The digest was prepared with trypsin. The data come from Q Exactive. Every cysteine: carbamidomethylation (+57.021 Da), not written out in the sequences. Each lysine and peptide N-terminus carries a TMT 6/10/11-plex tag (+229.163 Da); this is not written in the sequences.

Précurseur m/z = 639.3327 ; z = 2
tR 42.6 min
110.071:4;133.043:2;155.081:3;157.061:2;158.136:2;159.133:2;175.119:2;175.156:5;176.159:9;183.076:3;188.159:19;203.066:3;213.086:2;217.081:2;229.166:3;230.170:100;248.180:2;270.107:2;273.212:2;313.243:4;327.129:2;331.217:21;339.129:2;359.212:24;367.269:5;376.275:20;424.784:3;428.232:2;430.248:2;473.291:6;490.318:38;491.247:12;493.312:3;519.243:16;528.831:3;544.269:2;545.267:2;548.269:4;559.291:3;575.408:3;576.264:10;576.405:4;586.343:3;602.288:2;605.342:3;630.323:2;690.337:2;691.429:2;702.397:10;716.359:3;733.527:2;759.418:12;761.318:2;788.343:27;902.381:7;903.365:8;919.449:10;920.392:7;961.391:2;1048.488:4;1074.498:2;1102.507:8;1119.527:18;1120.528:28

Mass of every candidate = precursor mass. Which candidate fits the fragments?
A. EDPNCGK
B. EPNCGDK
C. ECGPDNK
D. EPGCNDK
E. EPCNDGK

C: ECGPDNK. The number of matched b and y ions is 4 for A, 4 for B, 11 for C, 5 for D and 4 for E.

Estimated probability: 99%
Matched peaks:
376.275,y1 +K
490.318,y2 +N
605.342,y3 +D
702.397,y4 +P
759.418,y5 +G
919.449,y6 +C
359.212,b1 +E
519.243,b2 +C
576.264,b3 +G
788.343,b5 +PD
902.381,b6 +N
473.291,y2-NH3
331.217,a1
491.247,a2
548.269,a3
630.323,parent-H2O^2
155.081,GP internal
213.086,PD internal
270.107,GPD internal
327.129,PDN internal
133.043,imm. C(cam)
230.170,tag ion